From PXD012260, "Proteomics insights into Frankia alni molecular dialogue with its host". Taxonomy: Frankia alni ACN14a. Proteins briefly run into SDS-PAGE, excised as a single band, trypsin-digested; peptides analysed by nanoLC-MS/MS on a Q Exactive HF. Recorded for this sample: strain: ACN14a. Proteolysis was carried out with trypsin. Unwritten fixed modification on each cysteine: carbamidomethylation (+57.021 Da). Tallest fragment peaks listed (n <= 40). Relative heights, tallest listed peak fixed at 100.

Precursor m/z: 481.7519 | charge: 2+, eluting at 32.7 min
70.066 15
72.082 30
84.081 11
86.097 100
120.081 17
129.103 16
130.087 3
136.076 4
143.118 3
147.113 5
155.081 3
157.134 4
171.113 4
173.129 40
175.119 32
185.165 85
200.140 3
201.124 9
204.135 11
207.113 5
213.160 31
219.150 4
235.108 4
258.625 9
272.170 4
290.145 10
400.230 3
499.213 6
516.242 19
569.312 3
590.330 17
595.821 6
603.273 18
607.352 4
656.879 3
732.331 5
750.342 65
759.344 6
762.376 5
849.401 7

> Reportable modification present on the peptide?
No, none to report.

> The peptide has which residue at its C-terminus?
Arginine [R].

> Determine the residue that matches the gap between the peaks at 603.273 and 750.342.
The gap equals 147.069 and corresponds to phenylalanine (F), which has a residue mass of 147.068.

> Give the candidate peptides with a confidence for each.
1) IVFSPEDR (99%)

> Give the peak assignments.
- 175.119: y1
- 290.145: y2
- 516.242: y4
- 258.625: y4(2+)
- 603.273: y5
- 750.342: y6
- 213.160: b2
- 499.213: y4-NH3
- 732.331: y6-H2O
- 185.165: a2
- 207.113: internal-FS-CO
- 235.108: internal-FS
- 70.066: imm(P)
- 72.082: imm(V)
- 86.097: imm(L/I)
- 120.081: imm(F)

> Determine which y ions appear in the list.
y1, y2, y4, y5 and y6.